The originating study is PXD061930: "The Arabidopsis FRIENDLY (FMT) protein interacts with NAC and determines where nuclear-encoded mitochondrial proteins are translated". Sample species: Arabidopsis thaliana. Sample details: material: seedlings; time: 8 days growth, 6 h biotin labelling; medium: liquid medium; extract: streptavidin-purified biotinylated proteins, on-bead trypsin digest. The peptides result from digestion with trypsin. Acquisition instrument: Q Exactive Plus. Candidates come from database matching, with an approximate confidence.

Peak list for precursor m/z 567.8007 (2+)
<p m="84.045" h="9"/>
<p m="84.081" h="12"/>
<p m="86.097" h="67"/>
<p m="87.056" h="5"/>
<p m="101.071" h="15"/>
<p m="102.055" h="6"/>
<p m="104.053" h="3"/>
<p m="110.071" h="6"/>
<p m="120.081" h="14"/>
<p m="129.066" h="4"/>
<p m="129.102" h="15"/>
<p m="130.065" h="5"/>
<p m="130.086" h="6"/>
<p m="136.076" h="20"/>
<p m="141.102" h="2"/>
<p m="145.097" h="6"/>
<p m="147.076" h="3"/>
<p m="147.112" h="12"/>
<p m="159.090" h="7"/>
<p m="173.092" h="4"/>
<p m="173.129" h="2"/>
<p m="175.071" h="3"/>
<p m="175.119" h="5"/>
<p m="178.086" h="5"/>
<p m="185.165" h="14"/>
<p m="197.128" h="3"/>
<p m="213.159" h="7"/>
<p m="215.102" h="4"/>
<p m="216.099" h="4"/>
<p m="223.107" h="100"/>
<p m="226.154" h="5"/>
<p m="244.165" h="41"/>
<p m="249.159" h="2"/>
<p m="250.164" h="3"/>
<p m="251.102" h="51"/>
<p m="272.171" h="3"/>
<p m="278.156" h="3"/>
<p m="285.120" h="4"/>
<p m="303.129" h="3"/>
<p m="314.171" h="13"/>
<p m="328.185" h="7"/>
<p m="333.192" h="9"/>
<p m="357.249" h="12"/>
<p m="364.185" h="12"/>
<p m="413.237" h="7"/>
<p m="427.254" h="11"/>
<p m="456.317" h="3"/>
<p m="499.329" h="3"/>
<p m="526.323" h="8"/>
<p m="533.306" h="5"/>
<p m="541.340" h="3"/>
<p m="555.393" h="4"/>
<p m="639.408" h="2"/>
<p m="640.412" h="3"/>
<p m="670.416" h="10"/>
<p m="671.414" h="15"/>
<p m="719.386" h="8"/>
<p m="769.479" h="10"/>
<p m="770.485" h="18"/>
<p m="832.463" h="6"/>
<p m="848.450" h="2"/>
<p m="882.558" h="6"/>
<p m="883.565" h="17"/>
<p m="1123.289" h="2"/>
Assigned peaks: 147.112 -> y1 +K, 333.192 -> y2 +W, 533.306 -> y4 +SI, 719.386 -> y5 +W, 832.463 -> y6 +L, 175.071 -> b2 +SS, 303.129 -> b3 +Q, 129.102 -> y1-H2O, 130.086 -> y1-NH3, 285.120 -> b3-H2O, 147.076 -> a2, 84.045 -> immonium Q-NH3, 84.081 -> immonium K-NH3, 86.097 -> immonium L/I, 101.071 -> immonium Q, 159.090 -> immonium W
Plausible peptides:
  SSQLWSIWK - 0.99
Mods: none | Formula: C54H79N13O14 | Share of listed intensity explained: 27% | Backbone bonds with an ion: 6 of 8 | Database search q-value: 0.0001 | Measured neutral mass: 1133.587 Da | Order taken from the database: S6-I7